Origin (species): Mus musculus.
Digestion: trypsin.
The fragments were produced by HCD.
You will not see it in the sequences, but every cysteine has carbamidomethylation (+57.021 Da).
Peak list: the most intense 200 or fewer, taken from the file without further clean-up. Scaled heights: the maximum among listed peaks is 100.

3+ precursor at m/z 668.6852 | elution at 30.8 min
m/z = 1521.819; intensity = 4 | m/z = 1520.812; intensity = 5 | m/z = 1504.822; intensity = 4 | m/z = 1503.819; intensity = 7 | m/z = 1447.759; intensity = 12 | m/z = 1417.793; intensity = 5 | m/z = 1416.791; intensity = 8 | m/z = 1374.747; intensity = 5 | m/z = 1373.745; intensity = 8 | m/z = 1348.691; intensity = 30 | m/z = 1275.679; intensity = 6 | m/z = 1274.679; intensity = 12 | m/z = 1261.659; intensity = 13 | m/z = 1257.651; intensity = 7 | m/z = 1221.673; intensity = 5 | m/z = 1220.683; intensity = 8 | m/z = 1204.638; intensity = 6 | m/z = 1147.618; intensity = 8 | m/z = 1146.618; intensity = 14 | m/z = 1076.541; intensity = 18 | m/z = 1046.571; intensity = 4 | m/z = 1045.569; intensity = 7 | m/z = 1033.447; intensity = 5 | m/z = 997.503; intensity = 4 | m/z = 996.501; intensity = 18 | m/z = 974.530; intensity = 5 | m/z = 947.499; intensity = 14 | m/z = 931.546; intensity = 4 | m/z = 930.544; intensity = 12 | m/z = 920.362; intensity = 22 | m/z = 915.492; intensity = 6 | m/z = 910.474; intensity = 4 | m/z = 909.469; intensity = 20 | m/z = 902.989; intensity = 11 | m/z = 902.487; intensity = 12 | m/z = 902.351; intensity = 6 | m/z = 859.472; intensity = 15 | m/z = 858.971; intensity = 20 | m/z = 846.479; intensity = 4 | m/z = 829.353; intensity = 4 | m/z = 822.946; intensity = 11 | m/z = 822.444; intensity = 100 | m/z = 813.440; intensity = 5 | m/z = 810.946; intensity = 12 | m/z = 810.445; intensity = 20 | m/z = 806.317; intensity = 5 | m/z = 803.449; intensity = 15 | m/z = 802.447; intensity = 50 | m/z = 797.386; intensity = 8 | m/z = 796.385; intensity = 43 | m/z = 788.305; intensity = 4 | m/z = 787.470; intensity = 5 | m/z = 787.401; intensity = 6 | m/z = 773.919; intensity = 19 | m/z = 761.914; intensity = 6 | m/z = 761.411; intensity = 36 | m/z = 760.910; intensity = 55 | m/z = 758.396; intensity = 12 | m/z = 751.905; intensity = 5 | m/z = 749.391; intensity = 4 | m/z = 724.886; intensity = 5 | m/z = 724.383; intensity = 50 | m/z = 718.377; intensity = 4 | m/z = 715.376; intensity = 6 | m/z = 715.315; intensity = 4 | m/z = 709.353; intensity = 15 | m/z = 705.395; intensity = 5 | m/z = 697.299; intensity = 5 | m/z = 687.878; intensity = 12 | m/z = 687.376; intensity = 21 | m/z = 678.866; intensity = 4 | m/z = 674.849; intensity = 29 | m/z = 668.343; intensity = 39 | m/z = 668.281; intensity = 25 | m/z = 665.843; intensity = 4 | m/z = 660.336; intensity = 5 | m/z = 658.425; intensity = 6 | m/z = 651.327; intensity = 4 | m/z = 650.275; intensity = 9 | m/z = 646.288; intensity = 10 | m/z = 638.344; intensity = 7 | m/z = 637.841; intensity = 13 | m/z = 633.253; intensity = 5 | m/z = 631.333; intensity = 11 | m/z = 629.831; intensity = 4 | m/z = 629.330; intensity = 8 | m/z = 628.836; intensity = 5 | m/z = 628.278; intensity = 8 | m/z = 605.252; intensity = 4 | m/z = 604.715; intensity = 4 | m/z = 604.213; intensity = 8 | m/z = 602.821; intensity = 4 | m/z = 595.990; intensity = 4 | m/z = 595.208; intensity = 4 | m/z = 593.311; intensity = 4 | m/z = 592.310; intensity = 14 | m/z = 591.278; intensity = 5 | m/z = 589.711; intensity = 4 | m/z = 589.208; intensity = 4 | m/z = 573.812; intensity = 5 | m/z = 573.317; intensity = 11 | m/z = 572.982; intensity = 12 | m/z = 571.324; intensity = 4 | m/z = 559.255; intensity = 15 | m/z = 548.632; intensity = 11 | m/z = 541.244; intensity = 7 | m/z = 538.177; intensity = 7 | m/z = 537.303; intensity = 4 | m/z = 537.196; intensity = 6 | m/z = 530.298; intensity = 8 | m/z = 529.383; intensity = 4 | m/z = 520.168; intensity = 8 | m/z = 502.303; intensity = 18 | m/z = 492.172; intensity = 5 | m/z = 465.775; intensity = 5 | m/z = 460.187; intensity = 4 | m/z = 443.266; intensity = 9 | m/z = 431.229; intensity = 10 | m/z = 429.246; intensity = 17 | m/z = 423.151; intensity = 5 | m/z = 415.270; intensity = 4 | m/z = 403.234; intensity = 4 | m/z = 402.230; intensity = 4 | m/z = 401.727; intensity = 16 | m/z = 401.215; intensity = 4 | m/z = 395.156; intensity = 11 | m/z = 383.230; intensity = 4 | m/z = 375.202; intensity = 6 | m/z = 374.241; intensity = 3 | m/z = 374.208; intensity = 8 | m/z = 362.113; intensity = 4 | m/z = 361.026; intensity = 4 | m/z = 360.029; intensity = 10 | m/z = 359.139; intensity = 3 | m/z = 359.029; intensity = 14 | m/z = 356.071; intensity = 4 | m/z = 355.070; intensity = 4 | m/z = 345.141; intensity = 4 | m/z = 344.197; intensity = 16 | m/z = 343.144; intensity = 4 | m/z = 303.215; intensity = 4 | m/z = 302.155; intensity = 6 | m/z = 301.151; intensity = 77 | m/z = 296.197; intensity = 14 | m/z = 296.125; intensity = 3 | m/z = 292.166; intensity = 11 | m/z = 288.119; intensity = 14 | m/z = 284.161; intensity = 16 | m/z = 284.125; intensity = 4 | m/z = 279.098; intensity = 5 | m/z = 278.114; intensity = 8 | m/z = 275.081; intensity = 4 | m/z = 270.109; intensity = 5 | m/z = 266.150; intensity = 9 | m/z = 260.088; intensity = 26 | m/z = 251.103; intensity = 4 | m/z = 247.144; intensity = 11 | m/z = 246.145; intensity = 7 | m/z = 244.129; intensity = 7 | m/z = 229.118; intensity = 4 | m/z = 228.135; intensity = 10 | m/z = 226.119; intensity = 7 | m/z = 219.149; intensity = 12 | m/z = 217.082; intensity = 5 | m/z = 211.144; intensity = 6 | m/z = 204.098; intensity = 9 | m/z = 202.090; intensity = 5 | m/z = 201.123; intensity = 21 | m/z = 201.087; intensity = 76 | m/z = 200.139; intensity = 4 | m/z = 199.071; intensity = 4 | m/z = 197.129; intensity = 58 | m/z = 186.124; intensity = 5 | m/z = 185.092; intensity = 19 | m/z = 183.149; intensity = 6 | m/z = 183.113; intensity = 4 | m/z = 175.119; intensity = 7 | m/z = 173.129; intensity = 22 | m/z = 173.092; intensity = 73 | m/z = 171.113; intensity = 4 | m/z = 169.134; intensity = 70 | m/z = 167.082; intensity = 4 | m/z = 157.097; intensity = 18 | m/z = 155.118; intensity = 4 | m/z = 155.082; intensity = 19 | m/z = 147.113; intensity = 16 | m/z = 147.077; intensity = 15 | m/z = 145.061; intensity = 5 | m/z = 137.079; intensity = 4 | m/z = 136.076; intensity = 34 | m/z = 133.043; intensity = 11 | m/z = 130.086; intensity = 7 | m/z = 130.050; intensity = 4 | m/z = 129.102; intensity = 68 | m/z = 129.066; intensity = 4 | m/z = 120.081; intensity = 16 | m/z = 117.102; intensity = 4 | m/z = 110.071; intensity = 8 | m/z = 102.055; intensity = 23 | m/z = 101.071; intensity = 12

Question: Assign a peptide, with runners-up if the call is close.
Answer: AESPVFVQTDKPIYKPGQ (very strong, 99%)

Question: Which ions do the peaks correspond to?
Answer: 301.15 y3, 201.09 b2, 173.09 a2, 760.91 y13^2, 802.45 y7, 761.41 y13^2+i, 136.08 Imm-Y, 102.06 Imm-E, 687.38 y12^2, 810.45 y14^2, 858.97 y15^2, 502.30 int(KPIY), 429.25 y4, 284.16 int(SPV), 344.20 int(PVF), 401.73 y7^2, 120.08 Imm-F, 147.08 y1, 859.47 y15^2+i, 803.45 y7+i, 288.12 b3, 592.31 y5, 1146.62 y10, 637.84 y11^2, 902.49 y16^2, 101.07 Imm-Q, 572.98 y15^3, 687.88 y12^2+i, 1274.68 y11, 930.54 y8, 810.95 y14^2+i, 902.99 y16^2+i, 573.32 y15^3+i, 431.23 int(SPVF), 204.10 y2, 266.15 int(SPV-H2O), 443.27 int(PVFV), 629.33 y11-NH3^2, 1147.62 y10+i, 1373.75 y12, 374.21 int(PIY), 1257.65 y11-NH3, 638.34 y11^2+i, 1045.57 y9, 375.20 int(FVQ), 302.16 y3+i, 761.91 y13^2+2i, 1275.68 y11+i, 270.11 b3-H2O, 628.84 y11-H2O^2, 465.78 y8^2, 1374.75 y12+i, 1520.81 y13, 202.09 b2+i, 751.91 y13-H2O^2, 705.40 y6, 571.32 int(PVFVQ), 284.13 y3-NH3, 931.55 y8+i, 678.87 y12-NH3^2, 402.23 y7^2+i, 345.14 int(QTD), 130.05 y1-NH3, 1046.57 y9+i, 629.83 y11-NH3^2+i, 129.07 y1-H2O, 137.08 Imm-Y+i, 593.31 y5+i, 1521.82 y13+i